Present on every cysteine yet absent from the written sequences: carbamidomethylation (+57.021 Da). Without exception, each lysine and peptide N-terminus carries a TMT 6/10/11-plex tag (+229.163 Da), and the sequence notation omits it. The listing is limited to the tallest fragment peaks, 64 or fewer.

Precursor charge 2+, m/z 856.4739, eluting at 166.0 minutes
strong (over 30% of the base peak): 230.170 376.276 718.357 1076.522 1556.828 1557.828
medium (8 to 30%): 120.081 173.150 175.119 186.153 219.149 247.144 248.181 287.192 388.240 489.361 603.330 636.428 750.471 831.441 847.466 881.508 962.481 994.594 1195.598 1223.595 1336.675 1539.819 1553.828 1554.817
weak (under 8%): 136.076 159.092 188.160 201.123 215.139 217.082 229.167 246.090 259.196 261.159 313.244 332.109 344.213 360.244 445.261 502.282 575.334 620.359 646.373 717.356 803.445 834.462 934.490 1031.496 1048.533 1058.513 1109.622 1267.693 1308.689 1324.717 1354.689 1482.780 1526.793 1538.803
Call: GTGGTDLMNFLK
Match confidence: near certain
Elemental formula: C70[13C]8H128N16[15N]2O22S
Precursor error: -2.8 ppm
Intensity explained: 72%
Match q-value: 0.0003
From protein: Indoleamine 2,3-dioxygenase 1 (IDO1, P14902)
Measured neutral mass: 1710.933 Da
Order taken from the database: none
Interpreted peaks: [(120.081, "imm(F)"), (217.082, "internal-TD"), (230.170, "cleaved tag"), (246.090, "internal-MN"), (259.196, "a1"), (261.159, "internal-FL"), (287.192, "b1"), (360.244, "a2"), (376.276, "y1"), (388.240, "b2"), (445.261, "b3"), (489.361, "y2"), (502.282, "b4"), (575.334, "a5"), (603.330, "b5"), (636.428, "y3"), (718.357, "b6"), (750.471, "y4"), (803.445, "a7"), (831.441, "b7"), (847.466, "precursor-H2O^2+"), (881.508, "y5"), (934.490, "a8"), (962.481, "b8"), (994.594, "y6"), (1048.533, "a9"), (1058.513, "b9-H2O"), (1076.522, "b9"), (1109.622, "y7"), (1195.598, "a10"), (1223.595, "b10"), (1267.693, "y9"), (1308.689, "a11"), (1324.717, "y10"), (1336.675, "b11")]

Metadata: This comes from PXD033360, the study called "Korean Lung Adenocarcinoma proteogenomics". The sample under study is from Homo sapiens. Conditions of this sample: material: lung tissue; clinical group: never-smoker lung adenocarcinoma without EGFR or ALK alteration; extract: tryptic peptides, high-pH reversed-phase fraction, global proteome; fraction: 14. Proteins were subjected to digestion with trypsin. Peptides were fragmented with HCD and the spectra were recorded on Q Exactive.